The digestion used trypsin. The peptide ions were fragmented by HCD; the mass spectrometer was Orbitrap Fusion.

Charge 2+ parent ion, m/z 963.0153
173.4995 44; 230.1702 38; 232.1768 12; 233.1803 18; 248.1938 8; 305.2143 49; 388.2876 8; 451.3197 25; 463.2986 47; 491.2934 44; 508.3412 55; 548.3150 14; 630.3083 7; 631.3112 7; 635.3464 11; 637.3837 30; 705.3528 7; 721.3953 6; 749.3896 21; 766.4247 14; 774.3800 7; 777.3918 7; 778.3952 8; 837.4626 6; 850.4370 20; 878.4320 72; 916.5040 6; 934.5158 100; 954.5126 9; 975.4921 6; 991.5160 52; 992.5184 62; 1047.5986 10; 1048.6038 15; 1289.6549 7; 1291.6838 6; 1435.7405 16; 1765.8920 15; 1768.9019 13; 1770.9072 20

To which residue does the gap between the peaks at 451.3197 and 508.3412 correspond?
The step is 57.0215; glycine (G) has residue mass 57.0215 and matches it.

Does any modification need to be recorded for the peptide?
Yes, it bears a TMTpro tag on the N-terminus and a TMTpro tag on K12.

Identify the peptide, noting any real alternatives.
(+304.21)-WGSNELPAEEGK(+304.21) - 99%

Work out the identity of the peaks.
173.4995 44 ?; 230.1702 38 ?; 232.1768 12 ?; 233.1803 18 ?; 248.1938 8 ?; 305.2143 49 intact tag; 388.2876 8 ?; 451.3197 25 y1+; 463.2986 47 a1+; 491.2934 44 b1+; 508.3412 55 y2+; 548.3150 14 b2+; 630.3083 7 ?; 631.3112 7 ?; 635.3464 11 b3+; 637.3837 30 y3+; 705.3528 7 ?; 721.3953 6 a4+; 749.3896 21 b4+; 766.4247 14 y4+; 774.3800 7 ?; 777.3918 7 ?; 778.3952 8 ?; 837.4626 6 y5+; 850.4370 20 a5+; 878.4320 72 b5+; 916.5040 6 y6-H2O+; 934.5158 100 y6+; 954.5126 9 ?; 975.4921 6 ?; 991.5160 52 b6+; 992.5184 62 b6+ 13C; 1047.5986 10 y7+; 1048.6038 15 ?; 1289.6549 7 ?; 1291.6838 6 ?; 1435.7405 16 ?; 1765.8920 15 ?; 1768.9019 13 ?; 1770.9072 20 ?